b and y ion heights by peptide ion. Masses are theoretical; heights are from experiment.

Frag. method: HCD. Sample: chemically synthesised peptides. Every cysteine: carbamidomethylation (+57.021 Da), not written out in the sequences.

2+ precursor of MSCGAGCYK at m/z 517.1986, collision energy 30
147.113 12% <y1>,
219.080 28% <b2>,
310.176 12% <y2>,
379.110 2% <b3>,
408.162 42% <y7^2>,
451.678 10% <y8^2>,
470.207 9% <y3>,
527.228 35% <y4>,
598.265 24% <y5>,
655.287 100% <y6>,
815.317 77% <y7>,
902.349 92% <y8>

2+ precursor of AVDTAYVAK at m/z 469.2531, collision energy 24
147.113 1% <y1>,
171.113 28% <b2>,
218.150 2% <y2>,
286.140 5% <b3>,
317.218 2% <y3>,
387.187 2% <b4>,
433.735 3% <y8^2>,
480.282 4% <y4>,
551.319 6% <y5>,
621.288 1% <b6>,
652.366 12% <y6>,
767.393 100% <y7>,
866.462 3% <y8>

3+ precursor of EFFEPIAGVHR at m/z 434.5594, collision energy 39
156.593 3% <y2^2>,
175.119 63% <y1>,
206.127 3% <y3^2>,
234.638 4% <y4^2>,
270.156 6% <y5^2>,
277.118 22% <b2>,
312.178 14% <y2>,
326.698 1% <y6^2>,
375.224 9% <y7^2>,
411.246 6% <y3>,
424.187 2% <b3>,
468.268 38% <y4>,
539.305 100% <y5>,
652.389 27% <y6>,
749.442 21% <y7>

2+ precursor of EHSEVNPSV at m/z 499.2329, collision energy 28
118.086 5% <y1>,
205.118 5% <y2>,
267.109 11% <b2>,
302.171 36% <y3>,
348.651 10% <b6^2>,
354.141 3% <b3>,
397.177 6% <b7^2>,
416.214 2% <y4>,
440.693 3% <b8^2>,
483.183 9% <b4>,
582.252 18% <b5>,
696.295 100% <b6>,
880.380 4% <b8>

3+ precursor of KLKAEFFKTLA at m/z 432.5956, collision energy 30
203.139 46% <y2>,
221.163 4% <b4^2>,
242.186 39% <b2>,
285.684 14% <b5^2>,
290.179 4% <y5^2>,
304.187 11% <y3>,
359.218 29% <b6^2>,
363.713 7% <y6^2>,
432.282 54% <y4>,
432.753 25% <b7^2>,
441.318 11% <b4>,
496.800 32% <b8^2>,
527.800 50% <y9^2>,
547.324 100% <b9^2>,
570.361 18% <b5>,
579.350 57% <y5>,
603.866 21% <b10^2>,
717.429 11% <b6>,
726.419 18% <y6>,
855.461 7% <y7>,
864.498 32% <b7>,
926.498 18% <y8>,
1054.593 4% <y9>

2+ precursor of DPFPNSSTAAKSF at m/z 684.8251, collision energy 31
166.086 9% <y1>,
213.087 66% <b2>,
253.118 22% <y2>,
360.155 47% <b3>,
381.213 18% <y3>,
452.250 8% <y4>,
457.208 4% <b4>,
505.251 54% <y10^2>,
523.287 7% <y5>,
571.251 1% <b5>,
578.785 26% <y11^2>,
602.286 6% <b12^2>,
624.335 6% <y6>,
627.312 5% <y12^2>,
711.367 8% <y7>,
745.315 2% <b7>,
798.399 9% <y8>,
846.363 2% <b8>,
912.442 14% <y9>,
917.400 5% <b9>,
988.437 15% <b10>,
1009.495 100% <y10>,
1156.563 11% <y11>

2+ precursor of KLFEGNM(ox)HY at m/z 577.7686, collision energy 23
182.081 6% <y1>,
242.186 23% <b2>,
319.140 17% <y2>,
389.255 8% <b3>,
457.179 4% <y7^2>,
466.175 3% <y3>,
487.232 82% <b8^2>,
513.721 6% <y8^2>,
518.297 15% <b4>,
580.218 2% <y4>,
637.240 31% <y5>,
689.362 2% <b6>,
766.282 27% <y6>,
836.397 16% <b7>,
913.351 100% <y7>,
973.456 10% <b8>,
1026.435 59% <y8>

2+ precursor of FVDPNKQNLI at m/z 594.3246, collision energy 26
132.102 14% <y1>,
245.186 15% <y2>,
247.144 72% <b2>,
359.229 3% <y3>,
362.171 70% <b3>,
413.743 28% <y7^2>,
415.214 3% <b7^2>,
471.256 12% <y8^2>,
472.235 46% <b8^2>,
528.777 31% <b9^2>,
615.382 5% <y5>,
701.362 3% <b6>,
729.425 5% <y6>,
826.478 98% <y7>,
829.420 14% <b7>,
941.505 100% <y8>,
943.463 68% <b8>,
1040.573 6% <y9>,
1056.547 20% <b9>

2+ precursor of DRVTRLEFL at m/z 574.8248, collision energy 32
132.102 7% <y1>,
272.135 5% <b2>,
279.170 12% <y2>,
314.680 5% <b5^2>,
435.743 19% <b7^2>,
509.277 7% <b8^2>,
517.311 100% <y8^2>,
778.446 7% <y6>,
877.514 12% <y7>

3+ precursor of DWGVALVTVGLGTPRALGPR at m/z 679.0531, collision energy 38
175.119 18% <y1>,
302.114 36% <b2>,
329.193 4% <y3>,
359.135 54% <b3>,
383.738 4% <y7^2>,
434.262 2% <y8^2>,
442.277 2% <y4>,
458.203 6% <b4>,
462.772 2% <y9^2>,
513.314 5% <y5>,
519.314 2% <y10^2>,
529.241 5% <b5>,
547.825 12% <y11^2>,
597.359 14% <y12^2>,
647.883 41% <y13^2>,
697.417 47% <y14^2>,
753.959 40% <y15^2>,
766.468 4% <y7>,
789.478 100% <y16^2>,
839.012 13% <y17^2>,
867.516 57% <y8>,
924.537 6% <y9>,
1037.621 4% <y10>,
1094.643 9% <y11>,
1193.711 2% <y12>,
1294.759 4% <y13>

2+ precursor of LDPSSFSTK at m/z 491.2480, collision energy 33
147.113 9% <y1>,
229.118 21% <b2>,
248.160 7% <y2>,
335.193 13% <y3>,
377.193 100% <y7^2>,
434.706 1% <y8^2>,
482.261 9% <y4>,
569.293 26% <y5>,
656.325 66% <y6>,
753.378 76% <y7>,
868.405 7% <y8>

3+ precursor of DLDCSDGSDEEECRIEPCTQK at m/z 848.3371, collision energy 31
147.113 18% <y1>,
229.118 78% <b2>,
275.171 9% <y2>,
344.145 43% <b3>,
376.219 22% <y3>,
536.250 8% <y4>,
596.284 9% <y9^2>,
633.302 100% <y5>,
660.805 15% <y10^2>,
725.327 11% <y11^2>,
762.345 10% <y6>,
789.848 28% <y12^2>,
847.361 17% <y13^2>,
875.429 12% <y7>,
890.877 22% <y14^2>,
919.388 97% <y15^2>,
976.902 59% <y16^2>,
1020.418 91% <y17^2>,
1100.433 43% <y18^2>,
1157.946 29% <y19^2>,
1191.561 7% <y9>

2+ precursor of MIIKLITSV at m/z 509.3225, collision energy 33
118.086 57% <y1>,
205.118 100% <y2>,
245.132 91% <b2>,
306.166 19% <y3>,
358.216 19% <b3>,
419.250 4% <y4>,
486.311 13% <b4>,
532.334 6% <y5>,
599.395 42% <b5>,
660.429 37% <y6>,
712.479 23% <b6>,
773.513 85% <y7>,
813.527 13% <b7>,
886.597 11% <y8>,
900.559 8% <b8>

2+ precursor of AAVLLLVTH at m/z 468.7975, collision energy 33
143.081 37% <b2>,
156.077 73% <y1>,
242.150 68% <b3>,
257.124 100% <y2>,
355.234 17% <b4>,
356.193 43% <y3>,
468.318 3% <b5>,
469.277 53% <y4>,
582.361 75% <y5>,
695.445 49% <y6>,
794.513 11% <y7>